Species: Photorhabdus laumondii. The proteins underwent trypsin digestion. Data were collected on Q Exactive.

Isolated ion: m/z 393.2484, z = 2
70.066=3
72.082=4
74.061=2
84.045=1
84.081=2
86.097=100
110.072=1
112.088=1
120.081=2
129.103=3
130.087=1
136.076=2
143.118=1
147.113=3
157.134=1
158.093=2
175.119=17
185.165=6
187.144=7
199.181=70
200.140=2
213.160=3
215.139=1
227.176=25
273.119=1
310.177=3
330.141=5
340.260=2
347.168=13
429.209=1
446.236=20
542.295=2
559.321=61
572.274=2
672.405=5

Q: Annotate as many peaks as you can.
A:
72.082 immonium V
86.097 immonium L/I
112.088 immonium R-NH3
158.093 y1-NH3
175.119 y1
185.165 internal LV-CO
199.181 a2
213.160 internal LV
227.176 b2
273.119 y2-NH3
330.141 y3-NH3
340.260 b3
347.168 y3
429.209 y4-NH3
446.236 y4
542.295 y5-NH3
559.321 y5
672.405 y6

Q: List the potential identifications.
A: LILVGDR
Probability: 0.99
Lower-ranked matches: -

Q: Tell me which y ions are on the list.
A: y1, y3, y4, y5 and y6.

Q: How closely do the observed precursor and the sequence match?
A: The calculated m/z is 393.2476, so the error is +2.0 ppm.

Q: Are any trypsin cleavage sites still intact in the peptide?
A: None present.

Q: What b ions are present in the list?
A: b2 and b3.